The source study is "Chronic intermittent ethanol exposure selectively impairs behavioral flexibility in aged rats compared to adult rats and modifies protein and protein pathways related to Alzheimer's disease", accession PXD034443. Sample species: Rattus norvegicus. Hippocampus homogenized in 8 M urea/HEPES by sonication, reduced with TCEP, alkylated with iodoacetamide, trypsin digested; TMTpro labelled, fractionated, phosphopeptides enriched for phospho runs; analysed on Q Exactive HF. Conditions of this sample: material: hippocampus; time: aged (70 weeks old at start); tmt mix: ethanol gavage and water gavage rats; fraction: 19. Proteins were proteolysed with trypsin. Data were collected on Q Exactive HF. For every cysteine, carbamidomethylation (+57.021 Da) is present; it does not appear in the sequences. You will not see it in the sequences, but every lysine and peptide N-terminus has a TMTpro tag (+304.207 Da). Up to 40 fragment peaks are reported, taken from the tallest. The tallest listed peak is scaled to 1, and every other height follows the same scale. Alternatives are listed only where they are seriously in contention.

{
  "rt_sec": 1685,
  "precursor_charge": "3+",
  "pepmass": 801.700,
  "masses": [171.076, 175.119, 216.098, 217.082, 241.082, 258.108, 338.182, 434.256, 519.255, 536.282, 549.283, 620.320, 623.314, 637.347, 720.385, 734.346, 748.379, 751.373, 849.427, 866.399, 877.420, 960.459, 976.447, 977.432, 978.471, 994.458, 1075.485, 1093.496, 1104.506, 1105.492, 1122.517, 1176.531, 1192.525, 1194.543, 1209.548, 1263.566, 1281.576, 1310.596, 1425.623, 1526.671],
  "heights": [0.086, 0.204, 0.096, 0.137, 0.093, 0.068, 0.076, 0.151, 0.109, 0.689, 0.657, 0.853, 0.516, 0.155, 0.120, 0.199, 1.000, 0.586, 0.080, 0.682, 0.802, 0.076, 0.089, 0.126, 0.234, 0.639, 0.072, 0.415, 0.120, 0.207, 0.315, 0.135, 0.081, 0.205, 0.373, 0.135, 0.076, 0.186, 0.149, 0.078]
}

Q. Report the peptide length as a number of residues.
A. A total of 18 residues.

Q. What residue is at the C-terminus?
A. Arginine, R.

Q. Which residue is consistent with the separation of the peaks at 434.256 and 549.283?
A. They sit 115.027 apart, and that matches aspartate (D) (residue mass 115.027).

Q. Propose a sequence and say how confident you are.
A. EDAQETDTSQQDQSPTYR (0.99)

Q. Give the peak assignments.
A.
175.119  y1
338.182  y2
536.282  y4
623.314  y5
751.373  y6
866.399  y7
994.458  y8
1122.517  y9
1209.548  y10
1310.596  y11
1425.623  y12
1526.671  y13
434.256  b1
549.283  b2
620.320  b3
748.379  b4
877.420  b5
978.471  b6
1093.496  b7
1194.543  b8
1281.576  b9
519.255  y4-NH3
734.346  y6-NH3
976.447  y8-H2O
977.432  y8-NH3
1104.506  y9-H2O
1105.492  y9-NH3
1192.525  y10-NH3
960.459  b6-H2O
1075.485  b7-H2O
1176.531  b8-H2O
1263.566  b9-H2O
720.385  a4
849.427  a5
216.098  SQ internal
217.082  TD internal
258.108  QE internal

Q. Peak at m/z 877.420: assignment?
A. For m/z 877.420, the assignment is b5: the first 5 residues (EDAQE), charge 1+.